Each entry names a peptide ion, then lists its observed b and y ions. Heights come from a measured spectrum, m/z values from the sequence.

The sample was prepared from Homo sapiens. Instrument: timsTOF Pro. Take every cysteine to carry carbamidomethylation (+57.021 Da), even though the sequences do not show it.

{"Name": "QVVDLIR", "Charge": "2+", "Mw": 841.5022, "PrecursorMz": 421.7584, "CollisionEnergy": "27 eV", "peak_list": [[288.203,60,"y2"],[401.287,33,"y3"],[516.314,45,"y4"],[615.382,100,"y5"],[714.451,12,"y6"]]}

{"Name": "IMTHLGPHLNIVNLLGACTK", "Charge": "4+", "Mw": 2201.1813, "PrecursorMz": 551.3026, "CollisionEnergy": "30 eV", "peak_list": [[346.180,32,"b3"],[408.191,21,"y3"],[444.231,58,"b8^2+"],[483.238,21,"b4"],[536.250,100,"y5"],[544.810,59,"y10^2+"],[557.795,45,"b10^2+"],[596.323,17,"b5"],[601.832,10,"y11^2+"],[614.337,41,"b11^2+"],[649.334,44,"y6"],[653.344,45,"b6"],[663.871,33,"b12^2+"],[720.893,100,"b13^2+"],[750.397,41,"b7"],[777.435,57,"b14^2+"],[876.461,34,"y8"]]}

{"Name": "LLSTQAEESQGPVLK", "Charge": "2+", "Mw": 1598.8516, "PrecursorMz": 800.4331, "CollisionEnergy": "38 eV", "peak_list": [[260.197,99,"y2"],[314.207,34,"b3"],[415.255,53,"b4"],[456.318,66,"y4"],[513.340,63,"y5"],[543.314,34,"b5"],[614.351,49,"b6"],[641.398,57,"y6"],[728.430,100,"y7"],[743.393,31,"b7"],[857.473,6,"y8"],[959.468,30,"b9"],[986.515,33,"y9"],[1057.552,34,"y10"],[1087.527,59,"b10"],[1185.611,28,"y11"],[1286.659,30,"y12"],[1340.669,78,"b13"],[1373.691,11,"y13"],[1486.775,40,"y14"]]}

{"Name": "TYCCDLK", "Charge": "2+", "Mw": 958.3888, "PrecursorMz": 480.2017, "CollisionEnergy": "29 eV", "peak_list": [[260.197,57,"y2"],[375.224,69,"y3"],[425.149,54,"b3"],[535.254,95,"y4"],[695.285,100,"y5"],[858.348,51,"y6"]]}

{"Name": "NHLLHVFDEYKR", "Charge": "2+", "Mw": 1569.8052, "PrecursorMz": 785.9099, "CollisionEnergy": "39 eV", "peak_list": [[252.109,89,"b2"],[365.193,91,"b3"],[466.277,76,"y3"],[478.277,100,"b4"],[595.320,52,"y4"],[615.336,56,"b5"],[710.347,93,"y5"],[714.405,50,"b6"],[857.415,69,"y6"],[956.484,37,"y7"],[976.500,46,"b8"],[1093.542,51,"y8"],[1105.542,49,"b9"],[1206.627,46,"y9"],[1319.711,24,"y10"],[1396.701,25,"b11"]]}

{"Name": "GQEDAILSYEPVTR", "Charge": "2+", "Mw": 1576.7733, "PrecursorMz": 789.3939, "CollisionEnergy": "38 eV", "peak_list": [[430.157,6,"b4"],[472.288,71,"y4"],[501.194,42,"b5"],[601.330,40,"y5"],[614.278,100,"b6"],[727.362,27,"b7"],[764.394,24,"y6"],[814.394,24,"b8"],[851.426,41,"y7"],[964.510,35,"y8"],[977.457,25,"b9"],[1077.594,31,"y9"],[1148.631,38,"y10"],[1203.553,74,"b11"],[1302.621,31,"b12"]]}

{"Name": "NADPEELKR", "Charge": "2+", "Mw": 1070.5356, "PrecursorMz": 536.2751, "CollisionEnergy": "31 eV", "peak_list": [[301.114,44,"b3"],[416.298,66,"y3"],[545.341,33,"y4"],[656.252,49,"b6"],[674.383,79,"y5"],[771.436,100,"y6"],[886.463,19,"y7"]]}

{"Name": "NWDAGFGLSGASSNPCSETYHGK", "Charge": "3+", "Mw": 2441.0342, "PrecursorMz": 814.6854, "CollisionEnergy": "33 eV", "peak_list": [[301.130,69,"b2"],[416.156,59,"b3"],[487.194,27,"b4"],[539.735,74,"y9^2+"],[544.215,57,"b5"],[596.756,53,"y10^2+"],[691.283,48,"b6"],[719.307,61,"y13^2+"],[734.347,95,"y6"],[791.334,38,"y15^2+"],[821.379,22,"y7"],[847.876,40,"y16^2+"],[861.389,28,"b8"],[876.386,20,"y17^2+"],[949.921,67,"y18^2+"],[978.431,100,"y19^2+"],[981.409,43,"y8"],[1013.950,33,"y20^2+"],[1071.463,43,"y21^2+"],[1078.462,51,"y9"],[1192.505,12,"y10"],[1279.537,19,"y11"]]}